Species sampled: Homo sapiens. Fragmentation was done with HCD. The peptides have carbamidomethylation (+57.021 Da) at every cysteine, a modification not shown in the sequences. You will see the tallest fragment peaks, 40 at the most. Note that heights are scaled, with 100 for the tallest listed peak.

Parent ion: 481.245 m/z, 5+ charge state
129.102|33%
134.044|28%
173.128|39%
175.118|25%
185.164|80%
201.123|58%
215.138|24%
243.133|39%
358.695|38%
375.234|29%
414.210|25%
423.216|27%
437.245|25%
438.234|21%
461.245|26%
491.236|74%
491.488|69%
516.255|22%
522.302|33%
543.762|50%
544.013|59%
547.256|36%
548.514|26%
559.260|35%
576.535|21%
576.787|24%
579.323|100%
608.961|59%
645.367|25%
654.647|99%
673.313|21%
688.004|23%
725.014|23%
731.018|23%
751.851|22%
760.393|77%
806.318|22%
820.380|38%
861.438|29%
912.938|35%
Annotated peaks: y1 = 175.118, y3 = 375.234, y4 = 522.302, y5 = 579.323, y6^2 = 358.695, y7^2 = 423.216, y12^2 = 751.851, y13^2 = 820.380, y13^3 = 547.256, y15^2 = 912.938, y15^3 = 608.961, y16^3 = 654.647, y7-H2O^2 = 414.210, a2 = 185.164, internal IS-CO = 173.128, internal IS = 201.123, internal IE-CO = 215.138, internal IE = 243.133
First choice: VIEVHGKHEERQDEHGFISR [secure]
Elemental formula: C103H160N34O33
Matched intensity: 52%
Bonds covered: 10 of 19
Protein: Alpha-crystallin B chain (CRYAB, P02511)
Observed mass: 2401.189 Da
Order not fixed by the main ion series: V1-V4, G6-K7, E9-D13, I18-S19